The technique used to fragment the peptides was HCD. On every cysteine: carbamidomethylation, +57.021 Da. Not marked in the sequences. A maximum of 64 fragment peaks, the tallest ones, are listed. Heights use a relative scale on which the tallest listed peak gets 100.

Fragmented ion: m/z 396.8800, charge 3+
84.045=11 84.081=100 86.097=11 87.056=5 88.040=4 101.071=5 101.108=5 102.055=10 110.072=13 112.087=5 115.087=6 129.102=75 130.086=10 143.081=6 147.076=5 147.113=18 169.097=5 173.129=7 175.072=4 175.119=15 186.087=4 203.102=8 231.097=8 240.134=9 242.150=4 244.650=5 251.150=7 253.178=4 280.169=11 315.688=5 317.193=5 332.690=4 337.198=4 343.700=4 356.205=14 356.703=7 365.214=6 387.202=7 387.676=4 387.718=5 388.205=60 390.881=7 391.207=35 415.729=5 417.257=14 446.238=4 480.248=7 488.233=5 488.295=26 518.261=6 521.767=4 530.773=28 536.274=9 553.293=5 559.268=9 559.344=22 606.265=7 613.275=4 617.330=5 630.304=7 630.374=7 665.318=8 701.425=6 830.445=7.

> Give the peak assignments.
y(1) 175.119
y(3) 417.257
y(4) 488.295
y(4)++ 244.650
y(5)++ 280.169
y(6) 630.374
y(6)++ 315.688
y(8) 830.445
y(8)++ 415.729
y(9)++ 480.248
y(10)++ 530.773
b(4) 488.233
b(5) 559.268
b(6) 630.304
y(10)-H2O++ 521.767
b(6)-NH3 613.275
a(1) 101.108
p-H2O+++ 390.881
p-NH3+++ 391.207
Imm-E-H2O 84.045
Imm-K-NH3 84.081
Imm-N 87.056
Imm-E 102.055
Imm-R-NH3 112.087

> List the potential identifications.
KTEEAAAANKR 90%